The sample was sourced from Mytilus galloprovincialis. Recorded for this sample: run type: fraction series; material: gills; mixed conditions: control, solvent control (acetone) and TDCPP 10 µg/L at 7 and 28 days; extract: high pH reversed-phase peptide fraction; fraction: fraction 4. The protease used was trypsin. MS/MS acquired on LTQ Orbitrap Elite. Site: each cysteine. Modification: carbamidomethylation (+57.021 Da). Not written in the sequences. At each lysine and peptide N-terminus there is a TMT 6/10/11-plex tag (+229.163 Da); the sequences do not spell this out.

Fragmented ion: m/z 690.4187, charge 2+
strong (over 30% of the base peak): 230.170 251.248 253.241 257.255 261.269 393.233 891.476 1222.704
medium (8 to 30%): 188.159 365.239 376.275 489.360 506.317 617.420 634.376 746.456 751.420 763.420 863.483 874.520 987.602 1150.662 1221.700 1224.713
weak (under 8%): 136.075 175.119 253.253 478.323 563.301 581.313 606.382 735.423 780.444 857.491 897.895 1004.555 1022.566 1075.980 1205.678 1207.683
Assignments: 136.075 Y immonium | 230.170 cleaved tag | 365.239 a1 | 376.275 y1 | 393.233 b1 | 478.323 a2 | 489.360 y2 | 506.317 b2 | 606.382 a3 | 617.420 y3 | 634.376 b3 | 735.423 a4 | 746.456 y4 | 763.420 b4 | 857.491 y5-NH3 | 863.483 a5 | 874.520 y5 | 891.476 b5 | 987.602 y6 | 1004.555 b6
Peptide call: YLQEQIK
Reliability: secure
Other possibilities: none close
Modifications: only the fixed ones | Calculated mass: 1378.8226 Da | Precursor error: +0.2 ppm | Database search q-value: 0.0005 | Measured neutral mass: 1378.823 Da | Order not fixed by the main ion series: none